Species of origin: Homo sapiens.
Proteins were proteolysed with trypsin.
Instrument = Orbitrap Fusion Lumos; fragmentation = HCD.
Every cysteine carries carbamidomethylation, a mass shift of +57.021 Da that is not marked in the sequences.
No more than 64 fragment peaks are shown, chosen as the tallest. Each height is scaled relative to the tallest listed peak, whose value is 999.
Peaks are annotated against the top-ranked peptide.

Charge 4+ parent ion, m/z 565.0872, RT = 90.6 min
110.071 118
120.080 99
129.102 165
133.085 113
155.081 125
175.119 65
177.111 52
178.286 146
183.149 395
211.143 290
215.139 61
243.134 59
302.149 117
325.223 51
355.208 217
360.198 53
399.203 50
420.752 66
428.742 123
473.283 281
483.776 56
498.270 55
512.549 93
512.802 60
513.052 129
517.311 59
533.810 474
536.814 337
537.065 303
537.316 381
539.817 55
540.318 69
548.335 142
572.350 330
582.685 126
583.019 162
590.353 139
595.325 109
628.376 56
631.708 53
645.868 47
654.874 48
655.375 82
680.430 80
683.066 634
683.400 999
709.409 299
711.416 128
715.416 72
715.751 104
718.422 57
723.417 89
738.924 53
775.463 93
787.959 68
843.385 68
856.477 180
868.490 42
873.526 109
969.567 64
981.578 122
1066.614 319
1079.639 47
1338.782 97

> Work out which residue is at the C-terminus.
Arginine [R].

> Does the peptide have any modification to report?
No, nothing to report.

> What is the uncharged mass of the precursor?
Taking the proton mass 1.00728 off the m/z and then multiplying by 4 gives 2256.320 Da.

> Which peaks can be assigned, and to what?
y1+ +R 175.119
y3+ +NA 360.198
y4+ +L 473.283
y5+ +V 572.350
y6+ +H 709.409
y6++ 355.208
y7+ +F 856.477
y7++ 428.742
y8+ +L 969.567
y9+ +P 1066.614
y9++ 533.810
y10++ +I 590.353
y11++ +E 654.874
y12++ +I 711.416
y13++ +K 775.463
y13+++ 517.311
y15++ +PV 873.526
y15+++ 582.685
y16+++ +F 631.708
y18+++ +PG 683.066
y18++++ 512.549
y19+++ +P 715.416
y19++++ 536.814
b2+ +LP 211.143
b10++ 539.817
y11-H2O++ 645.868
a2+ 183.149
int PG 155.081
int IE-CO 215.139
int IE 243.134
int PGF 302.149
int PVK 325.223
int PPGF 399.203
int PGFPV 498.270
int PPGFPV 595.325
int PVKIEI 680.430
immonium H 110.071
immonium F 120.080
y18++++ isotope 512.802
y18++++ 2nd isotope 513.052
y19++++ isotope 537.065
y19++++ 2nd isotope 537.316
b10++ isotope 540.318
y15+++ isotope 583.019
y18+++ isotope 683.400
y19+++ isotope 715.751

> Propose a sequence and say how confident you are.
1. LPPGFPVKIEIPLFHVLNAR	very high